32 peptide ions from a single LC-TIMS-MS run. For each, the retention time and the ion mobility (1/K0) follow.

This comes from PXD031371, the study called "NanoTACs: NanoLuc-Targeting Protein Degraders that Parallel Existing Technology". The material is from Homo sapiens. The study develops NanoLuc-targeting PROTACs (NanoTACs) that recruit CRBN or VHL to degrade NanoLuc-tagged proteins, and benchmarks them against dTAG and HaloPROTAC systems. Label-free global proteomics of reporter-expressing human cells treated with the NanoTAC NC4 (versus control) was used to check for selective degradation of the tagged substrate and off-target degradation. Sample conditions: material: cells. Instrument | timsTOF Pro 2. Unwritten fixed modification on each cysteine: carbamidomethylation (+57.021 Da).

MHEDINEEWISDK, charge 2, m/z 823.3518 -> 1/K0 1.032, RT 63.1 min
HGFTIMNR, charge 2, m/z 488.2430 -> 1/K0 0.806, RT 42.5 min
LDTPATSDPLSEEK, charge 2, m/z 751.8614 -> 1/K0 0.993, RT 60.9 min
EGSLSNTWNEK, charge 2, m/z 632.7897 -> 1/K0 0.897, RT 45.9 min
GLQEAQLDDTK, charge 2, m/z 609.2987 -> 1/K0 0.895, RT 44.2 min
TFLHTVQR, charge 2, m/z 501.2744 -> 1/K0 0.832, RT 38.4 min
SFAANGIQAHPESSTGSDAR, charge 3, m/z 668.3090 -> 1/K0 0.848, RT 44.5 min
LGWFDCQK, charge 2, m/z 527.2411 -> 1/K0 0.818, RT 68.7 min
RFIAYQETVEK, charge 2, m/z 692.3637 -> 1/K0 0.934, RT 48.3 min
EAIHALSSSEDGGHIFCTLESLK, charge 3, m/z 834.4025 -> 1/K0 0.954, RT 90.2 min
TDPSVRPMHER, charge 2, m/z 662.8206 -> 1/K0 0.914, RT 12.7 min
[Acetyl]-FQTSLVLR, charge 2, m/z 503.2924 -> 1/K0 0.827, RT 56.9 min
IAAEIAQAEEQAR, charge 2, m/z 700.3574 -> 1/K0 0.934, RT 56.8 min
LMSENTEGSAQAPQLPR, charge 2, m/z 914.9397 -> 1/K0 1.056, RT 61.2 min
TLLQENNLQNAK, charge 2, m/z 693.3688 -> 1/K0 0.962, RT 51.9 min
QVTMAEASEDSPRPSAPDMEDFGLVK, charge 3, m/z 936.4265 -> 1/K0 0.986, RT 88.4 min
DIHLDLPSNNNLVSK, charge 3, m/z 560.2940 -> 1/K0 0.794, RT 79.2 min
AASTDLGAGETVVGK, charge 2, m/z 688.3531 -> 1/K0 0.933, RT 52.0 min
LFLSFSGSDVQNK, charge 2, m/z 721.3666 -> 1/K0 0.973, RT 82.2 min
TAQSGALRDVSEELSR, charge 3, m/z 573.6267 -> 1/K0 0.792, RT 63.3 min
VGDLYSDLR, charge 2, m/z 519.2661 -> 1/K0 0.828, RT 62.1 min
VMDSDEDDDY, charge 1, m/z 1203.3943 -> 1/K0 1.526, RT 51.9 min
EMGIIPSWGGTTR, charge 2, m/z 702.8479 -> 1/K0 0.960, RT 86.2 min
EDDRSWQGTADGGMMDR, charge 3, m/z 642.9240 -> 1/K0 0.820, RT 56.4 min
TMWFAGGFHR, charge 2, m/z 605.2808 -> 1/K0 0.908, RT 71.7 min
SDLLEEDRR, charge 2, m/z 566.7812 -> 1/K0 0.868, RT 38.2 min
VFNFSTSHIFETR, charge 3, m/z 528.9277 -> 1/K0 0.835, RT 83.1 min
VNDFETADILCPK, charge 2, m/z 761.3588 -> 1/K0 1.019, RT 81.7 min
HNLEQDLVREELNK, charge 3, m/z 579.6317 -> 1/K0 0.833, RT 63.3 min
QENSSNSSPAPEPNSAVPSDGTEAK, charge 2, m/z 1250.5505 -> 1/K0 1.222, RT 47.4 min
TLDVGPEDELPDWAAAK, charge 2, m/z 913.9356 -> 1/K0 1.086, RT 93.0 min
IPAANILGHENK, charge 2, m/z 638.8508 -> 1/K0 0.960, RT 48.7 min